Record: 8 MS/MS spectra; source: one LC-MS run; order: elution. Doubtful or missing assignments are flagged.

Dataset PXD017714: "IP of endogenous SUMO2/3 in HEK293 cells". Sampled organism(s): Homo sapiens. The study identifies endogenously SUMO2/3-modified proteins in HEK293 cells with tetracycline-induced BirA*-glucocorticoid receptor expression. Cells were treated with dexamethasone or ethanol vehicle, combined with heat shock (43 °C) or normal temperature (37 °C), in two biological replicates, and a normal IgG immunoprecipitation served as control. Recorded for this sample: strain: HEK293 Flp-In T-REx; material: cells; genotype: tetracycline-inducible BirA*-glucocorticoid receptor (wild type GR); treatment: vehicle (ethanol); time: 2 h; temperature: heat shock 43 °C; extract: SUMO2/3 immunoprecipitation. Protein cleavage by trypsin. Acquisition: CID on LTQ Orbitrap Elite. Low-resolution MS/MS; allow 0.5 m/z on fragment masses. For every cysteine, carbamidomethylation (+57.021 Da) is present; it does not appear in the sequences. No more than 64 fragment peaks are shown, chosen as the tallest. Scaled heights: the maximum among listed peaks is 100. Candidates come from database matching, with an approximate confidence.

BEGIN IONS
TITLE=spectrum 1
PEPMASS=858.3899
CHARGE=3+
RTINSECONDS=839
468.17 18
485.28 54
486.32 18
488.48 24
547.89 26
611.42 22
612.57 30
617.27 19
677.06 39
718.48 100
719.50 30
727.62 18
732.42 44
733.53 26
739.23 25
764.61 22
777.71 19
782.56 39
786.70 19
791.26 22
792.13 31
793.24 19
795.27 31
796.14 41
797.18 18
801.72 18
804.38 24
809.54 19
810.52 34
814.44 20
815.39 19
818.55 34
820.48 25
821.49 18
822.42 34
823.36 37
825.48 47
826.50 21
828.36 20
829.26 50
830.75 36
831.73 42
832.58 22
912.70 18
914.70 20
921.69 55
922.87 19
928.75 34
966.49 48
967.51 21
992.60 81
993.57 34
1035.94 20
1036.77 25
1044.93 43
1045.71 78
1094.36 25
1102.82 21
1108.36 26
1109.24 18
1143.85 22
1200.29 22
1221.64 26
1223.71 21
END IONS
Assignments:
617.27,y5
718.48,y6 +T
992.60,y8 +HH
1221.64,y10 +TQ
611.42,y10^2
804.38,y13^2 +QEE
921.69,y15^2 +PH
1044.93,y17^2 +SC
1102.82,y18^2 +D
485.28,b4
732.42,b6 +SC
966.49,b8 +PH
547.89,b9^2 +Q
1223.71,b10 +E
612.57,b10^2
677.06,b11^2 +E
727.62,b12^2 +T
928.75,b15^2 +QHH
1108.36,b18^2 +TEE
1200.29,b20^2 +AL
486.32,b4 M+1
719.50,y6 M+1
733.53,b6 M+1
967.51,b8 M+1
993.57,y8 M+1
Best match: NRVDSCPHQEETQHHTEEALR
Confidence in the match: 0.99
Could also be: none
Modifications: only the fixed ones; Precursor error: +0.2 ppm; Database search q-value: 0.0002

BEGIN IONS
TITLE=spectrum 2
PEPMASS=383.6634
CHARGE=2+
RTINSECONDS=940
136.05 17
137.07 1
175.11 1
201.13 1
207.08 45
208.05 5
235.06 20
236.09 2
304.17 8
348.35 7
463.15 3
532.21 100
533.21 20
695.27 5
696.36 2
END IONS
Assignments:
348.35,y3 +NSK
463.15,y4 +D
175.11,b2 +SS
304.17,b3 +E
Best match: SSEDNSK
Confidence in the match: 0.85
Could also be: something else [0.15]
Modifications: none; Precursor error: -2.4 ppm; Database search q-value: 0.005

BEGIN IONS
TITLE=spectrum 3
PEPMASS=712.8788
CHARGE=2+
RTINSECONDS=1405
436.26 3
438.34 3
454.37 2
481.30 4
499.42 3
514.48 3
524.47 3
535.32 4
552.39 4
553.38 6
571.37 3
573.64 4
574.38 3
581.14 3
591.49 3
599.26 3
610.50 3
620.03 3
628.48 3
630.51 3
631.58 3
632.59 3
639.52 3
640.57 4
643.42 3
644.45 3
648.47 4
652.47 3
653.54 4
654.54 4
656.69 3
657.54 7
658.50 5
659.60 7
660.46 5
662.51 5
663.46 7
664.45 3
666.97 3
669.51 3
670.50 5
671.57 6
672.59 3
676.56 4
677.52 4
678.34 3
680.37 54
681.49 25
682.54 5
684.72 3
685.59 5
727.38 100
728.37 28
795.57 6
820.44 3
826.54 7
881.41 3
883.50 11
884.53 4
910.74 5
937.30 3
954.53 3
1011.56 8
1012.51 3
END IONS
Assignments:
727.38,y7
826.54,y8 +V
883.50,y9 +G
954.53,y10 +A
1011.56,y11 +G
599.26,b7
795.57,b9 +VP
680.37,b8-H2O
681.49,b8-H2O M+1
728.37,y7 M+1
884.53,y9 M+1
1012.51,y11 M+1
Best match: AQTLGAGVPPGDSVR
Confidence in the match: 0.99
Could also be: none
Modifications: none; Precursor error: +0.8 ppm; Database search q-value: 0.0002

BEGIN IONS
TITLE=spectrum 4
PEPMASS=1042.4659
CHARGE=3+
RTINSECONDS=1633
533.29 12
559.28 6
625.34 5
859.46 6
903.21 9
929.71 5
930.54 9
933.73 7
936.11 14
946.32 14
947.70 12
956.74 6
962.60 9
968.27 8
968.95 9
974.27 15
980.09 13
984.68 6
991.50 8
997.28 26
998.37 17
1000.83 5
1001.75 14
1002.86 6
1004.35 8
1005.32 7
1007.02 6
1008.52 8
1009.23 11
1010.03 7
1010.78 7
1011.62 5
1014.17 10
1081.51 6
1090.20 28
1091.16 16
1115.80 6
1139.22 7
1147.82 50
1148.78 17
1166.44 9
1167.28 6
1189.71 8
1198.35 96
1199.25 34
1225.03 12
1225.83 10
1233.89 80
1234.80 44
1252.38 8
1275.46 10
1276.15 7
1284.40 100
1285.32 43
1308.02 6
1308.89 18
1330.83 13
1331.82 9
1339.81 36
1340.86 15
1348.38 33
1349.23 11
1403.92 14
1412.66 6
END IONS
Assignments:
533.29,y5
859.46,y15^2
903.21,y16^2 +S
946.32,y17^2 +S
997.28,y18^2 +T
1090.20,y20^2 +VS
1147.82,y21^2 +D
1198.35,y22^2 +T
1233.89,y23^2 +A
1284.40,y24^2 +T
1348.38,y25^2 +Q
980.09,y27^3 +NQ
559.28,b5
947.70,b18^2
1166.44,b22^2
Best match: STNQQTATDVSTSSNIEESVNHM[Oxidation]DGESLK
Confidence in the match: 0.90
Could also be: none
Modifications: oxidation on M23; Precursor error: +0.6 ppm; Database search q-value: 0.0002

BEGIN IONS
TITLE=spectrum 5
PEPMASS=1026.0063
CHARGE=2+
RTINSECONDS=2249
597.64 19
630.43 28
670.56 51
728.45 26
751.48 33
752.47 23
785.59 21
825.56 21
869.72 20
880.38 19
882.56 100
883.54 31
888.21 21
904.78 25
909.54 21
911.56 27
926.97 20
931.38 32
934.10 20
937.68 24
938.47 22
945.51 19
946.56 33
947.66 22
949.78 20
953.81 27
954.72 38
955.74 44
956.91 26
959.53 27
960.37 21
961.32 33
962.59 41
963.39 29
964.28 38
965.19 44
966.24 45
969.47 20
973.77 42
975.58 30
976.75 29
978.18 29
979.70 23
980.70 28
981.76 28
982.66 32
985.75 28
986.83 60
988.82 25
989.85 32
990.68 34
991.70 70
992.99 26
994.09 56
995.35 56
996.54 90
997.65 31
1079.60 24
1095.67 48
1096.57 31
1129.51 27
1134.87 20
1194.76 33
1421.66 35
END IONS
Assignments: none
Best match: unassigned

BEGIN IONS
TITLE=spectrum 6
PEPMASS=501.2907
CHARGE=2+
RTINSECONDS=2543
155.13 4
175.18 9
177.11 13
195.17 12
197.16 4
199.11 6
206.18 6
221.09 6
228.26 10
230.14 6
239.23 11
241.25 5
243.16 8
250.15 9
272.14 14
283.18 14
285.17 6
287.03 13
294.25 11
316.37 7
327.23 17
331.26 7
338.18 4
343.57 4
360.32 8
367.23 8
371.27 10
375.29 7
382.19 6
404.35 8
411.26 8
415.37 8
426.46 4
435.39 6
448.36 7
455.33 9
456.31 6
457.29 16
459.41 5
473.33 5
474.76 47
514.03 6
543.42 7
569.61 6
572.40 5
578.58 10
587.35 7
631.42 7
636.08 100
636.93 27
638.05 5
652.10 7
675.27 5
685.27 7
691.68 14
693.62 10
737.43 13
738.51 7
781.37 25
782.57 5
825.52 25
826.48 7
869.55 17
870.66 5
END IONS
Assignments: none
Best match: unidentified

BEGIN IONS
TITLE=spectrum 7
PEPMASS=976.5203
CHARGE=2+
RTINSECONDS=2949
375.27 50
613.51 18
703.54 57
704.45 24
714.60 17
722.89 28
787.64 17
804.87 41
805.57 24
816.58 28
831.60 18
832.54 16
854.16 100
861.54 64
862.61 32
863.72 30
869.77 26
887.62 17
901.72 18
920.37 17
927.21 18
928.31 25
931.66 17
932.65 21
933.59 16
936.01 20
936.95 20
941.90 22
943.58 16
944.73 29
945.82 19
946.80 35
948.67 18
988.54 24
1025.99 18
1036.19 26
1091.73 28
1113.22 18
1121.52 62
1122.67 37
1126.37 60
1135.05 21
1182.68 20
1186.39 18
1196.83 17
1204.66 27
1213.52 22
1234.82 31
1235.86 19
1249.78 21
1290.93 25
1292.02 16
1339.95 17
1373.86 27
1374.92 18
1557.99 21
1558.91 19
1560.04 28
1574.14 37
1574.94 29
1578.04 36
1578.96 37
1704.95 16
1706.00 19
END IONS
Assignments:
375.27,y3 +PMK
703.54,y7
804.87,y8 +T
861.54,y9 +G
1121.52,y11 +FL
1234.82,y12 +I
1574.14,y15 +PEI
831.60,b7
1091.73,b9 +FL
1249.78,b11 +GT
1578.04,b15
1560.04,b15-H2O
787.64,y15^2 or y8-NH3
704.45,y7 M+1
862.61,y9 M+1
1122.67,y11 M+1
1235.86,y12 M+1
1574.94,y15 M+1
1578.96,b15 M+1
Best match: SQYPEIIFLGTGSAIPMK
Confidence in the match: 0.40
Could also be: something else [0.60]

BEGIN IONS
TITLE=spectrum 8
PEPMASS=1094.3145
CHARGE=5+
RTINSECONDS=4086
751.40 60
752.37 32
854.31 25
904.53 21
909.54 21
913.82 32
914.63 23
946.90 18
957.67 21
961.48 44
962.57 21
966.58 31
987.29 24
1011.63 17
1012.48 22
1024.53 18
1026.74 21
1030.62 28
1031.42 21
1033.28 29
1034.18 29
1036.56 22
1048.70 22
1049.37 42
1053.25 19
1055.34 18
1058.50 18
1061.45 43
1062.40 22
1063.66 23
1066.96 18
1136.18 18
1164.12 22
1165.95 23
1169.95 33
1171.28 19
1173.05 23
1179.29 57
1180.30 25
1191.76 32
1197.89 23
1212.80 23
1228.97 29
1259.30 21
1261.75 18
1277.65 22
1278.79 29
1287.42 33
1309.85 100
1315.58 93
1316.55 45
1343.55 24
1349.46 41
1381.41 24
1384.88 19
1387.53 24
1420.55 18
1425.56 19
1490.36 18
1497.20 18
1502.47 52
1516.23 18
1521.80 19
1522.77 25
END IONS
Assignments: none
Best match: no reliable match